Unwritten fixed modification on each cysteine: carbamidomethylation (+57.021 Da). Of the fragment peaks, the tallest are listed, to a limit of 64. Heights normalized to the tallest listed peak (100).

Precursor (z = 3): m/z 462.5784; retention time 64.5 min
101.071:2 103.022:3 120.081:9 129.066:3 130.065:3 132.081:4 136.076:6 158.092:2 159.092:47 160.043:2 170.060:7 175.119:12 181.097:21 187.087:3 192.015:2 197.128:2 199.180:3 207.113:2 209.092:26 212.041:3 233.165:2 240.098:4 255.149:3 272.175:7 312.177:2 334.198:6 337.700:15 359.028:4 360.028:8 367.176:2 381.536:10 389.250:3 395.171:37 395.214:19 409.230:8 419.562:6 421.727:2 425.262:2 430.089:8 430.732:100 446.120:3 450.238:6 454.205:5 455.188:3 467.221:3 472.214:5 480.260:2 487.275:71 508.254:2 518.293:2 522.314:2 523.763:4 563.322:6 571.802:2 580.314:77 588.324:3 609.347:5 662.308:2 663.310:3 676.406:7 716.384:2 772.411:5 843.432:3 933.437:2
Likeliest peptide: EPWLADRELTR
Confidence in the match: 0.99
Formula: C61H96N18O19
Precursor error: +2.5 ppm
Intensity explained: 68%
Neutral mass: 1384.713 Da
Explained peaks: 158.092: y1-NH3 | 159.092: immonium W | 175.119: y1 | 209.092: b2-H2O | 337.700: y5++ | 389.250: y3 | 395.171: b3-H2O | 395.214: y6++ | 419.562: y10+++ | 421.727: y7-H2O++ | 430.732: y7++ | 472.214: internal ADRE | 487.275: y8++ | 508.254: b4-H2O | 518.293: y4 | 571.802: y9-NH3++ | 580.314: y9++ | 843.432: y7-NH3

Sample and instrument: Sampled organism(s): Homo sapiens. For digestion, trypsin was used. The peptide ions were fragmented by HCD.